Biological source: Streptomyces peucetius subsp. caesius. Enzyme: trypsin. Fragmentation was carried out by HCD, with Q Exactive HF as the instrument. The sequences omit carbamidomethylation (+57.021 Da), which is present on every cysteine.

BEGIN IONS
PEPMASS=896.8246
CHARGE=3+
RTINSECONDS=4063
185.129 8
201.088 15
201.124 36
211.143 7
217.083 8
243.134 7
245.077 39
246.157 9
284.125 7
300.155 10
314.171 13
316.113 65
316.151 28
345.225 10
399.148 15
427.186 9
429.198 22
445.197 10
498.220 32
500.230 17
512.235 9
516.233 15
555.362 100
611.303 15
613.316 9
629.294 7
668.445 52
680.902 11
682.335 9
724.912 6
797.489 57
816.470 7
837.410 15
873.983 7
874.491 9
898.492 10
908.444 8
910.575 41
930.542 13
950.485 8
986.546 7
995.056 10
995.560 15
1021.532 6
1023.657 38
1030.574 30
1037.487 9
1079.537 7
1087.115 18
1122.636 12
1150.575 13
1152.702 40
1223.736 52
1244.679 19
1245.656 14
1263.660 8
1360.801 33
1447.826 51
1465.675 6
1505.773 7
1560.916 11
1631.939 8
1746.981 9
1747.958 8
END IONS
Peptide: TVDEALAELDALSHAELLELPIVAR
Confidence in the match: 0.99
Modifications: none
Chemical formula: C119H198N30O40
Precursor mass error: +5.1 ppm
Matched intensity: 82%
Measured neutral mass: 2687.452 Da
Stretches of unproven order: T1-V2, P21-I22, A24-R25
Peaks accounted for: int. AL (185.129), int. EA (201.088), b2+ (201.124), int. LP (211.143), int. DE-CO (217.083), int. EL (243.134), int. DE (245.077), y2+ (246.157), int. LDA (300.155), int. EAL (314.171), int. DEA (316.113), b3+ (316.151), y3+ (345.225), b4-H2O+ (427.186), int. DEAL (429.198), b4+ (445.197), b5-H2O+ (498.220), b5+ (516.233), y5+ (555.362), b6-H2O+ (611.303), y6+ (668.445), y12++ (680.902), b7-H2O+ (682.335), y7+ (797.489), y8+ (910.575), y17++ (930.542), y18-NH3++ (986.546), y18++ (995.056), y18++ isotope (995.560), y9+ (1023.657), y19++ (1030.574), y20++ (1087.115), y21++ (1122.636), y10+ (1152.702), y11+ (1223.736), y23++ (1244.679), y12+ (1360.801), y13+ (1447.826), y14+ (1560.916), y15+ (1631.939), y16+ (1746.981)